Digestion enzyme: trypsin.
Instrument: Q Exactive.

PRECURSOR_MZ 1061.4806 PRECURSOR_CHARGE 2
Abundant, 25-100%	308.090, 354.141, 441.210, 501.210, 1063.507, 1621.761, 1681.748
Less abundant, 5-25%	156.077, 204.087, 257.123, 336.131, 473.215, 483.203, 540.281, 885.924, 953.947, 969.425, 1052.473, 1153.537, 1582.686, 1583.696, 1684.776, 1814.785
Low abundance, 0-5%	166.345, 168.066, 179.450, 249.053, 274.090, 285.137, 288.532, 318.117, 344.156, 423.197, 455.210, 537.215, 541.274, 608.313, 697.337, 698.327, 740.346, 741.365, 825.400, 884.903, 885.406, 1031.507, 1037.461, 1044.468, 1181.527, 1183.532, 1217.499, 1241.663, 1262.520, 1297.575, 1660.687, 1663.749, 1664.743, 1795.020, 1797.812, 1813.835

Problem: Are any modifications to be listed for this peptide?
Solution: The answer is no.

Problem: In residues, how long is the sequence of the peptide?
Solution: Its length is 20 residues.

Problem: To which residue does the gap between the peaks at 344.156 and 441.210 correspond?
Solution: Delta = 97.054; match: proline (P) (residue mass 97.053).

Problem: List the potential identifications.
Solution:
  ESHFPVQDNVGGDAEVPSTH (confident, 99%)

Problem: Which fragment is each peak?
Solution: {"y4": 441.210, "y16": 1621.761, "b3": 354.141, "b4": 501.210, "b16": 1681.748, "y1": 156.077, "precursor-H2O^2": 1052.473, "b3-H2O": 336.131, "a4": 473.215, "y10": 969.425, "b4-H2O": 483.203, "y2": 257.123, "b10": 1153.537, "b15 M+1": 1583.696, "b15": 1582.686, "y5": 540.281, "y17^2 M+1": 885.406, "b16-NH3": 1664.743, "y3": 344.156, "y7": 740.346, "y4-H2O": 423.197, "y13": 1297.575, "b16-H2O": 1663.749, "y17^2": 884.903, "b6": 697.337, "int(HF)": 285.137, "b7": 825.400}